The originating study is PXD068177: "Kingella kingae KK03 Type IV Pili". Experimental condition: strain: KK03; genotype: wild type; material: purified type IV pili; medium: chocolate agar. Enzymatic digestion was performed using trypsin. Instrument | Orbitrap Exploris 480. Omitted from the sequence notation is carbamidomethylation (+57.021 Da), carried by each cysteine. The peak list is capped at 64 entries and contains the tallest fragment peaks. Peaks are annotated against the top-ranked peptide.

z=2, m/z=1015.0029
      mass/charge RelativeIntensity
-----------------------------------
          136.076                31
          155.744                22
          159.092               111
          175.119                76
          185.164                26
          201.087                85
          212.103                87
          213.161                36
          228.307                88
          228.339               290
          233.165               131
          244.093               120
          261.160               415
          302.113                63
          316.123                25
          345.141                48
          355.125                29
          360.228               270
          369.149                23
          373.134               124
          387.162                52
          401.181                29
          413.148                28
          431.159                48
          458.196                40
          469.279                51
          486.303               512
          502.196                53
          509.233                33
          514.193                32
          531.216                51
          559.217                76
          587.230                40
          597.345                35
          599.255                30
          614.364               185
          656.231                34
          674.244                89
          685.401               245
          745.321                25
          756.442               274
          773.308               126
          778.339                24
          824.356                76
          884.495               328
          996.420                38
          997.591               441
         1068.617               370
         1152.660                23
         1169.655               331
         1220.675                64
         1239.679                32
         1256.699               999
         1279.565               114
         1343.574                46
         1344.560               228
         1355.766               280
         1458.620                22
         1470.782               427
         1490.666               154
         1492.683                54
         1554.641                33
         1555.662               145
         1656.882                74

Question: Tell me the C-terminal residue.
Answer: Arginine, symbol R.

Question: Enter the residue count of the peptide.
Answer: Length: 19 residues.

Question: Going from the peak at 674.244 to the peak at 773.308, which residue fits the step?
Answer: The observed gap, 99.064, agrees with the residue mass of valine (V), 99.068.

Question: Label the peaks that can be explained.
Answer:
m/z 159.092: imm W
m/z 175.119: y1
m/z 201.087: int AE
m/z 244.093: b3
m/z 302.113: int WD
m/z 345.141: a4
m/z 355.125: b4-H2O
m/z 373.134: b4
m/z 401.181: int WDV
m/z 413.148: int EWD-H2O
m/z 431.159: int EWD
m/z 469.279: y4-NH3
m/z 486.303: y4
m/z 502.196: int DAEW
m/z 559.217: b5
m/z 597.345: y5-NH3
m/z 614.364: y5
m/z 656.231: b6-H2O
m/z 674.244: b6
m/z 685.401: y6
m/z 745.321: a7
m/z 756.442: y7
m/z 773.308: b7
m/z 884.495: y8
m/z 997.591: y9
m/z 1068.617: y10
m/z 1169.655: y11
m/z 1239.679: y12-NH3
m/z 1256.699: y12
m/z 1355.766: y13
m/z 1470.782: y14
m/z 1656.882: y15

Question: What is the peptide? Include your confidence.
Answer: GDAEWDVSTALQAAQPTIR (99%)

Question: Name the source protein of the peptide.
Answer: Outer membrane protein NMB0088 (NCTC10529_00074, A0AAX2J1U1), residues 259 to 277.

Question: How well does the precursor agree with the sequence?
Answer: By calculation the m/z is 1015.0029, which means an error of 0.0 ppm.